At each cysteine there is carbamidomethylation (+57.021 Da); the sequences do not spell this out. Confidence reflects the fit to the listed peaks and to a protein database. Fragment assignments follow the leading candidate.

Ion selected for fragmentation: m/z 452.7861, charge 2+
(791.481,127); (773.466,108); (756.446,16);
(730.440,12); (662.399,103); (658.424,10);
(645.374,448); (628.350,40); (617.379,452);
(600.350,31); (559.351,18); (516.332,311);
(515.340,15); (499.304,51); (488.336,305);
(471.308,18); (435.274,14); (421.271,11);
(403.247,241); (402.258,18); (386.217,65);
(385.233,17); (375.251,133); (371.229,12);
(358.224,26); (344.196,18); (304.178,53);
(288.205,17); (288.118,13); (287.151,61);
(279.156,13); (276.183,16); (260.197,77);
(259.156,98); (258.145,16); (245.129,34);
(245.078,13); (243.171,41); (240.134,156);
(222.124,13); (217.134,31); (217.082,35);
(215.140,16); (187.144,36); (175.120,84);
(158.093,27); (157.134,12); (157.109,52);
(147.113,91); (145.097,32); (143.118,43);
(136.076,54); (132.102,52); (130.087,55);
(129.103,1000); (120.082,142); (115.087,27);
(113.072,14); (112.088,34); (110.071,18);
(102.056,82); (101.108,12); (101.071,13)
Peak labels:
immonium K	101.108
immonium E	102.056
immonium R-NH3	112.088
immonium F	120.082
y1	132.102
y2-NH3	243.171
y2	260.197
a2	276.183
b2-NH3	287.151
b2	304.178
y3-H2O	371.229
a3	375.251
b3-H2O	385.233
b3-NH3	386.217
b3	403.247
a4	488.336
b4-NH3	499.304
b4	516.332
a5	617.379
b5-NH3	628.350
b5	645.374
b6-NH3	756.446
b6	773.466
Ranked matches: {"RFVLEKL": 0.99}
PTMs: none
Molecular formula: C43H73N11O10
Calculated monoisotopic mass: 903.5542 Da
Precursor error: +3.8 ppm
Bonds covered: 5 of 6
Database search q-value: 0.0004
Measured neutral mass: 903.558 Da

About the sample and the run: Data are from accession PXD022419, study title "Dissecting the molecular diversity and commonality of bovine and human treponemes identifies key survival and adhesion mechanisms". Sample conditions: material: cell pellet. The sample was digested using trypsin. Acquisition was done on Q Exactive.